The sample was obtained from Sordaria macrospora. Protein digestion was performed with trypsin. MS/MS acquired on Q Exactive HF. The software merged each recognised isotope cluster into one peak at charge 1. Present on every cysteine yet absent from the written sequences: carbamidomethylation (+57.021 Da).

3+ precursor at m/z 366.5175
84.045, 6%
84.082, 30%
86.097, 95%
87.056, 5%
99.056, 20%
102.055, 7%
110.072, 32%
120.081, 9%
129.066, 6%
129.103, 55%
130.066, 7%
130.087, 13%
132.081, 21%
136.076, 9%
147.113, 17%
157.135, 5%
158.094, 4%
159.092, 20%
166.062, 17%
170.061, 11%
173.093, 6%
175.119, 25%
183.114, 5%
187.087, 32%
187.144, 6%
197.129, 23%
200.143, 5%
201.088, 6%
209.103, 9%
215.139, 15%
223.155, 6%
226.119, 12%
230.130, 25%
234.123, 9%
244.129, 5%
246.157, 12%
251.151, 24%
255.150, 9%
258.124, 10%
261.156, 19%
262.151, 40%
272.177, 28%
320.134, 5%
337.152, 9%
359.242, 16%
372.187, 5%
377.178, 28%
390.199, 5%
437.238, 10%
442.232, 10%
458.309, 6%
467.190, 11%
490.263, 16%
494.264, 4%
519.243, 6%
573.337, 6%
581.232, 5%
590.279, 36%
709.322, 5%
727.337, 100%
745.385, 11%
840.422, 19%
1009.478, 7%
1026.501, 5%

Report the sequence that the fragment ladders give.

For precursor m/z 366.5175 and charge 3+: neutral mass 1096.531 Da.

y ions in order from the C-terminus, measured from water plus a proton (19.018):
y1 147.113: +128.095 = K
y2 261.156: +114.043 = N
y3 390.199: +129.043 = E
y4 519.243: +129.044 = E
y5 590.279: +71.036 = A
y6 727.337: +137.058 = H
y7 840.422: +113.085 = L/I
y8 1026.501: +186.079 = W
Last y ion to whole peptide (MH+): 71.04 = A

Matched peptide: AWIHAEENK. Calculated mass: 1096.530 Da. Note that the steps do not separate L from I.

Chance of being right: 0.99
Peak annotations:
  147.11 y1
  261.16 y2
  390.20 y3
  519.24 y4
  590.28 y5
  727.34 y6
  840.42 y7
  1026.50 y8
  258.12 b2
  129.10 y1-H2O
  130.09 y1-NH3
  244.13 y2-NH3
  372.19 y3-H2O
  187.09 y3-NH3++
  709.32 y6-H2O
  1009.48 y8-NH3
  230.13 a2
  173.09 internal-AE-CO
  201.09 internal-AE
  209.10 internal-HA
  223.16 internal-IH-CO
  251.15 internal-IH
  467.19 internal-HAEE
  84.05 E-H2O immonium
  84.08 K-NH3 immonium
  86.10 L/I immonium
  87.06 N immonium
  102.06 E immonium
  110.07 H immonium
  159.09 W immonium